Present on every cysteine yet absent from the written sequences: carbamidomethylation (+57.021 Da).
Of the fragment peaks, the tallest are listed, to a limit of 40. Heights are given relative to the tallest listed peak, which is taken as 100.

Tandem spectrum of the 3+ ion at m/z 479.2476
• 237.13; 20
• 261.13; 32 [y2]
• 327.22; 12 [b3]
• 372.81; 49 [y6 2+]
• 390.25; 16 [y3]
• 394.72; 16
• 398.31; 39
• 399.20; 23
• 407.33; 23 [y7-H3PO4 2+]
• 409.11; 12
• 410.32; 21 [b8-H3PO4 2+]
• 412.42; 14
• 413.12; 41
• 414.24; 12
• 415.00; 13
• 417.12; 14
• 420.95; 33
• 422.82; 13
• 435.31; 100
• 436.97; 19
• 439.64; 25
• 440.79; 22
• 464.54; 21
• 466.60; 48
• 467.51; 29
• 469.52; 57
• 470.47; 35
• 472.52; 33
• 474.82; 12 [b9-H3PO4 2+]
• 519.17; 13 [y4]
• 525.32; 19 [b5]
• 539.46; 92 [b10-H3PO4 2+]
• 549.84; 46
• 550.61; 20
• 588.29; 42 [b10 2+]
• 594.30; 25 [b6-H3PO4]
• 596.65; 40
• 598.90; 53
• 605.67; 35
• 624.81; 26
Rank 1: RAVVVS[Phospho]PKEENK (0.90) / RT[Phospho]KPEQNEIIK (0.05)
Mods: phosphorylation on S6
Mass error: -1.5 ppm
Matched intensity: 29%
Precursor neutral mass: 1434.721 Da
Residues whose order the peaks leave open: R1-V3, P7-K8, N11-K12

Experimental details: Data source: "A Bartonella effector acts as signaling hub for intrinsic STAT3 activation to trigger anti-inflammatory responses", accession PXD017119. The analysed material came from Mus musculus. Experimental condition: strain: JAWS II; extract: TiO2 phosphopeptide enrichment. What were the spectra measured on? LTQ Orbitrap Elite. Low-resolution MS/MS; allow 0.5 m/z on fragment masses.